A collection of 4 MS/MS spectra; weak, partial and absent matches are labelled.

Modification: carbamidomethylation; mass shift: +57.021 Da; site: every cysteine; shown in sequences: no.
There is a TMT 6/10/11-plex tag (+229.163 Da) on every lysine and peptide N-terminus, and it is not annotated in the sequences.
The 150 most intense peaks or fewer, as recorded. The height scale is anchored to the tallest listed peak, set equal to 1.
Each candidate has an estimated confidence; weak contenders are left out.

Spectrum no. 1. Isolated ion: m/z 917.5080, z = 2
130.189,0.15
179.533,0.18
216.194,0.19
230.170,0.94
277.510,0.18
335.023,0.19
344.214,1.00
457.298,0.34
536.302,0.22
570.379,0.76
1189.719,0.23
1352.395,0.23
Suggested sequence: NILVNQNLCCK - fair
Observed mass: 1833.001 Da
Matched peaks:
y2: 536.302
b1: 344.214
b2: 457.298
b3: 570.379
cleaved tag: 230.170

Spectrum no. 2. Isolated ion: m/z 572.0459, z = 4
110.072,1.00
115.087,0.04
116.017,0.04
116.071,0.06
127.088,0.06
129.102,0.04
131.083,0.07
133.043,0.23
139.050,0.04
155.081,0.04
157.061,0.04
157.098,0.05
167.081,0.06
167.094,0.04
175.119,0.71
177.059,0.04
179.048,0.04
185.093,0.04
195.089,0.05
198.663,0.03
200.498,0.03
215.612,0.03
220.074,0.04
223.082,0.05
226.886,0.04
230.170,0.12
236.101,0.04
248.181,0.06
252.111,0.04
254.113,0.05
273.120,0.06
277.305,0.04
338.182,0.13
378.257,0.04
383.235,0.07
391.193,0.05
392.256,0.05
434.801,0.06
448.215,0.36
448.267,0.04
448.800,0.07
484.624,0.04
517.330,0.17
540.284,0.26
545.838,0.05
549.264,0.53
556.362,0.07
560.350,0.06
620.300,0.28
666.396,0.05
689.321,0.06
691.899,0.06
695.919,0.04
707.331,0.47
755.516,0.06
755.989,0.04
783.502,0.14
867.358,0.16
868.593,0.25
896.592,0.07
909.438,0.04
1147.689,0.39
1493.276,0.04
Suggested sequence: RVLGQLHGGPSSCSATGTN[Deamidated]R - firm
Cleavages seen: 13 of 19; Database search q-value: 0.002; Observed mass: 2284.154 Da
Matched peaks:
y1: 175.119
y3: 391.193
y4: 448.215
y5: 549.264
y6: 620.300
y7: 707.331
y8: 867.358
b5: 783.502
b5++: 392.256
b6: 896.592
b6++: 448.800
b7++: 517.330
b8++: 545.838
b9: 1147.689
b9+++: 383.235
b11++: 666.396
y2-NH3: 273.120
y7-H2O: 689.321
a6: 868.593
internal GP-CO: 127.088
internal GP: 155.081
internal PS-CO: 157.098
internal PS-H2O: 167.081
internal HG-CO: 167.094
internal PS: 185.093
internal HG: 195.089
internal HGG: 252.111
H immonium: 110.072
C(cam) immonium: 133.043
cleaved tag: 230.170

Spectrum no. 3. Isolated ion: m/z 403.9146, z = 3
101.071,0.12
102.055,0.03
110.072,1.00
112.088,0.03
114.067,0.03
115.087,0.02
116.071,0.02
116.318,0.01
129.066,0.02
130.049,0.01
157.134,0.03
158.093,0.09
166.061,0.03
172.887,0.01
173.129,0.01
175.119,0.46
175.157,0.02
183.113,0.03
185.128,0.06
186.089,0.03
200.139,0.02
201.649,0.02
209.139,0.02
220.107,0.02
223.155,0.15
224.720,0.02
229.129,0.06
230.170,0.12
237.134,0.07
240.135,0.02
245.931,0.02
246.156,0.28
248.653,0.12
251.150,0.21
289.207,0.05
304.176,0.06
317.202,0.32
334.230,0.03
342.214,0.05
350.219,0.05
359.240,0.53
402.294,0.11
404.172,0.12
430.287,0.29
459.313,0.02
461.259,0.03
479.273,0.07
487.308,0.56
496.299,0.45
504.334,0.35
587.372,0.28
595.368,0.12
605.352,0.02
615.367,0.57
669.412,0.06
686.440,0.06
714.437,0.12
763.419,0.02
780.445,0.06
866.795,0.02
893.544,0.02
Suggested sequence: SIGQVHLAR - firm
Cleavages seen: 8 of 8; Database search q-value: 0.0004; Observed mass: 1208.722 Da
Matched peaks:
y1: 175.119
y2: 246.156
y3: 359.240
y4: 496.299
y4++: 248.653
y5: 595.368
y7: 780.445
b1: 317.202
b2: 430.287
b3: 487.308
b4: 615.367
b5: 714.437
y1-NH3: 158.093
y2-NH3: 229.129
y3-NH3: 342.214
y4-NH3: 479.273
y7-NH3: 763.419
a1: 289.207
a2: 402.294
a3: 459.313
a4: 587.372
a5: 686.440
internal LA-CO: 157.134
internal LA: 185.128
internal GQ: 186.089
internal VH-CO: 209.139
internal HL-CO: 223.155
internal VH: 237.134
internal HL: 251.150
internal VHL: 350.219
Q immonium: 101.071
H immonium: 110.072
R-NH3 immonium: 112.088
cleaved tag: 230.170

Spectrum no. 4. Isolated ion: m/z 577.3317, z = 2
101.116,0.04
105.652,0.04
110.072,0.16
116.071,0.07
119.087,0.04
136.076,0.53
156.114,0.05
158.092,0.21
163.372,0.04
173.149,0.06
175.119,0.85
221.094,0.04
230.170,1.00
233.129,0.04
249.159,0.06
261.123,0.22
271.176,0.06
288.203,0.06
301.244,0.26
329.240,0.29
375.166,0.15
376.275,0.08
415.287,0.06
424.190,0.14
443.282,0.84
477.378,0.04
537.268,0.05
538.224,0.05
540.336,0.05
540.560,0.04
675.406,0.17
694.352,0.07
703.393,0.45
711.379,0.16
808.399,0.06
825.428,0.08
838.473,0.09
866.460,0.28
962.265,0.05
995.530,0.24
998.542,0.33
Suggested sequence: VNPYYLR - firm
Cleavages seen: 6 of 6; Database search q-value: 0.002; Observed mass: 1152.649 Da
Matched peaks:
y1: 175.119
y2: 288.203
y5: 711.379
y6: 825.428
b1: 329.240
b2: 443.282
b3: 540.336
b4: 703.393
b5: 866.460
y1-NH3: 158.092
y2-NH3: 271.176
y5-NH3: 694.352
y6-NH3: 808.399
a1: 301.244
a2: 415.287
a4: 675.406
internal PY-CO: 233.129
internal PY: 261.123
internal NPY: 375.166
internal PYY: 424.190
internal PYYL: 537.268
Y immonium: 136.076
cleaved tag: 230.170

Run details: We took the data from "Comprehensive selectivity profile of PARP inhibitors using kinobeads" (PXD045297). Species: Homo sapiens. Lysate mix (HEK293, K-562, placenta, HepG2) incubated with kinobeads and inhibitor dose series (30 uM start, 5-fold dilution); TMT labelled, no offline fractionation, Orbitrap LC-MS/MS. The proteins were cleaved with trypsin.